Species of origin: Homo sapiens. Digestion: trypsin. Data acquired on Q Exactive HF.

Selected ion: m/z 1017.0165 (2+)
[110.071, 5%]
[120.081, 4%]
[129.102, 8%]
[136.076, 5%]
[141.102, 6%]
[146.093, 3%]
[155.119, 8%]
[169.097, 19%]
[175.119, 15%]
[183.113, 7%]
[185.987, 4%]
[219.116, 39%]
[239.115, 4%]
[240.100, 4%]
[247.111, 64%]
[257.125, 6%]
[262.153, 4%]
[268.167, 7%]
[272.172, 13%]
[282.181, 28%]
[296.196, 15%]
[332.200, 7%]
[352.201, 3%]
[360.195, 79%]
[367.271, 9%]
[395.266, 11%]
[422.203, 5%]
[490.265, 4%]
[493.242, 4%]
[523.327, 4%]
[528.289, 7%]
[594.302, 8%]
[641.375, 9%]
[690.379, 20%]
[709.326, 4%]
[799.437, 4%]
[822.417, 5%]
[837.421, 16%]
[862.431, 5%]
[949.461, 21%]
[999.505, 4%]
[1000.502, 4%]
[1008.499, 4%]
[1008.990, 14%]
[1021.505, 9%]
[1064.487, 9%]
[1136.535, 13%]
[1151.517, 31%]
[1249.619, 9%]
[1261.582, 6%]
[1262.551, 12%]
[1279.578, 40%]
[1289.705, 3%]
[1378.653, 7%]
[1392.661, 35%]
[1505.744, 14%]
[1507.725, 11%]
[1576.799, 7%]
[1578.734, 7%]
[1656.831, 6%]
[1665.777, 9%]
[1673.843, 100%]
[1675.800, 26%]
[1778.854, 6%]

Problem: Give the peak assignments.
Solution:
141.102  internal-PA-CO
169.097  internal-PA
175.119  y1
183.113  b2-CH4SO
219.116  a2
247.111  b2
262.153  y2
282.181  internal-IPA
296.196  b3-CH4SO
332.200  a3
360.195  b3
395.266  internal-IPAL
490.265  y4
523.327  internal-PALIQ
528.289  b5
641.375  b6
690.379  y6
837.421  y16++
862.431  y8
949.461  y9
1008.499  parent-NH3++
1064.487  y10
1151.517  y11
1262.551  y12-NH3
1279.578  y12
1392.661  y13
1505.744  y14
1673.843  y16

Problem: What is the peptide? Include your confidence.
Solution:
#1 M[+15.9949]VIPALIQSDSGDSIEVSR (99%)

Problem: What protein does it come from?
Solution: HEAT repeat-containing protein 1 (HEATR1, Q9H583), residues 1352 to 1370.